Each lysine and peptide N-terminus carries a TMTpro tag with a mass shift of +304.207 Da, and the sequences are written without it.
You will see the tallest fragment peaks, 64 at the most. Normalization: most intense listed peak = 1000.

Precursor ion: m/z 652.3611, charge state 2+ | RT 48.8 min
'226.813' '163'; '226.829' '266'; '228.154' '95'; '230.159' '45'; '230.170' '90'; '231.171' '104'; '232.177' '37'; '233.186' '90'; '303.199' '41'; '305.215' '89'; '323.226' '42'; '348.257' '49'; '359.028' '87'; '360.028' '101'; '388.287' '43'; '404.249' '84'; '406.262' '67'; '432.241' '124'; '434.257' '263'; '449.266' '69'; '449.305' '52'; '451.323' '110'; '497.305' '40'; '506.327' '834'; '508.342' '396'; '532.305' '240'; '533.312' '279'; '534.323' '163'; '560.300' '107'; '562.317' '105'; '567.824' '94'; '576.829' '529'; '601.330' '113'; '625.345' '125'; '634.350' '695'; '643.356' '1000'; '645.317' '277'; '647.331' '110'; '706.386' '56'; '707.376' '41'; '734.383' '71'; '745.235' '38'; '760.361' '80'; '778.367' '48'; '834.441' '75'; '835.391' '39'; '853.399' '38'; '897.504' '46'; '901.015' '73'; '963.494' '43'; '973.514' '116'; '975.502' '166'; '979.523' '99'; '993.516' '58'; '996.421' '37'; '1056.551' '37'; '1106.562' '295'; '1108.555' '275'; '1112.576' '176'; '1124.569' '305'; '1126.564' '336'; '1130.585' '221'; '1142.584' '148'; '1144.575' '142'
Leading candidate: EAGSM[Oxidation]GK, probability 95%
Theoretical neutral mass: 1302.7099 Da
Mass error: -1.7 ppm
Intensity explained: 23%
Bonds covered: 4 of 6
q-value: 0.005
From protein: Uncharacterized protein (Bd2929, Q6MJ54)
Location: 3-9
Precursor neutral mass: 1302.708 Da
Peak identities:
305.215 → whole tag
406.262 → a1
434.257 → b1
451.323 → y1
508.342 → y2
534.323 → a3
562.317 → b3
643.356 → precursor-H2O++
778.367 → b5-H2O
835.391 → b6-H2O
853.399 → b6

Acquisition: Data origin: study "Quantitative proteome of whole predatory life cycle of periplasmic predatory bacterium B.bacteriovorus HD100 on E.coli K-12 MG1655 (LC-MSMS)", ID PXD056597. Organism(s): Bdellovibrio bacteriovorus HD100. Sample details: strain: HD100 and K-12 MG1655; material: cell pellet; genotype: wild type; medium: Ca/HEPES buffer. Proteins were digested with trypsin. Data were collected on Orbitrap Fusion Lumos.